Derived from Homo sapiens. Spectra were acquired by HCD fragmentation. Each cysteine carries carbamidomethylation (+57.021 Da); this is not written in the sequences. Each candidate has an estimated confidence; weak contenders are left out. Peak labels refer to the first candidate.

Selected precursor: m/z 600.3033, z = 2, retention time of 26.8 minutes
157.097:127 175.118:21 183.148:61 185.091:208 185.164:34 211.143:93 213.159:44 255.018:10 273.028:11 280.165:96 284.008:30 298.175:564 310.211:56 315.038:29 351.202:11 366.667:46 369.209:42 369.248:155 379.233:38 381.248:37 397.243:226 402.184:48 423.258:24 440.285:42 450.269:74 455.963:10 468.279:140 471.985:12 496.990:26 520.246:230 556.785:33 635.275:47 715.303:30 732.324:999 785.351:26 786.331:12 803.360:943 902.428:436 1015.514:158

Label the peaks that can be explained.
{"732.32": "y7+", "803.36": "y8+", "298.18": "b3+", "902.43": "y9+", "520.25": "y5+", "397.24": "b4+", "185.09": "b2+", "1015.51": "y10+", "369.25": "a4+", "468.28": "b5+", "157.10": "a2+", "280.17": "b3-H2O+", "211.14": "internal-PL", "450.27": "b5-H2O+", "183.15": "internal-PL-CO", "310.21": "internal-PLV", "402.18": "y8++", "635.28": "y6+", "366.67": "y7++", "213.16": "internal-LV", "440.29": "a5+", "379.23": "b4-H2O+", "381.25": "internal-PLVA", "185.16": "internal-LV-CO", "556.79": "y11++", "715.30": "y7-NH3+", "785.35": "y8-H2O+", "175.12": "y1+", "786.33": "y8-NH3+"}

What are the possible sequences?
* SPLVAPDNGSSR (99%)

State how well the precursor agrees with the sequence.
From the calculated m/z, 600.3044, an error of -1.8 ppm follows.